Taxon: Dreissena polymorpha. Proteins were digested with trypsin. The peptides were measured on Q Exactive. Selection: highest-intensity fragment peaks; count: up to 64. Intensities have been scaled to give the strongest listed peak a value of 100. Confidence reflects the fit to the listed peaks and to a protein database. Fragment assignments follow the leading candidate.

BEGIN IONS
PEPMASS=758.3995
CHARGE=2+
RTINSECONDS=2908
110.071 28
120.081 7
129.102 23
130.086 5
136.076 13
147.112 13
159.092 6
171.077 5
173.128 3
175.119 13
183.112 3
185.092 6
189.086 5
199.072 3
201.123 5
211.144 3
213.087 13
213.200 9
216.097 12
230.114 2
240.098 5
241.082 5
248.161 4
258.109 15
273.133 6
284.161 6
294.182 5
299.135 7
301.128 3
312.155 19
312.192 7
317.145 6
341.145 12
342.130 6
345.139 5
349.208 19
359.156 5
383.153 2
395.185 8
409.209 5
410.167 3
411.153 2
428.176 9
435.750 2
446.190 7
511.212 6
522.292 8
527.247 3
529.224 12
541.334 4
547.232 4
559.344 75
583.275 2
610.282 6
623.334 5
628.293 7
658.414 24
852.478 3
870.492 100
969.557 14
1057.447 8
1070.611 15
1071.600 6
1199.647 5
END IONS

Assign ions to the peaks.
ion	m/z
y(8)	870.492
y(5)	559.344
y(6)	658.414
y(1)-H2O	129.102
int(VPD)	312.155
y(3)	349.208
y(10)	1070.611
int(QE)	258.109
y(9)	969.557
y(1)	147.112
int(PD)	213.087
int(QET-H2O)	341.145
b(5)-H2O	529.224
int(SQ)	216.097
b(4)-H2O	428.176
int(PDVPI)	522.292
b(4)	446.190
b(6)-H2O	628.293
b(3)-H2O	299.135
int(PIT)	312.192
int(PD-CO)	185.092
b(3)	317.145
y(11)	1199.647
int(SQE)	345.139
int(QE-H2O)	240.098
b(2)	189.086
int(TV)	201.123
int(PDVP)	409.209
b(2)-H2O	171.077
y(1)-NH3	130.086
int(PIT-H2O)	294.182
int(QET)	359.156
y(2)	248.161
y(5)-H2O	541.334
b(5)	547.232
int(PI)	211.144
int(TV-CO)	173.128
int(TV-H2O)	183.112
y(8)-H2O	852.478
y(8)++	435.750
int(QE-CO)	230.114

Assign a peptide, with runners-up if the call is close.
TSQETVPDVPITTK, confident

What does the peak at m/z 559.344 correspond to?
At m/z 559.344: y(5), corresponding to the last 5 residues (PITTK), charge 1+.

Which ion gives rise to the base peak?
Assignment for m/z 870.492: y(8), i.e. the last 8 residues (PDVPITTK), charge 1+.

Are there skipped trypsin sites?
No.

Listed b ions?
b2, b3, b4 and b5.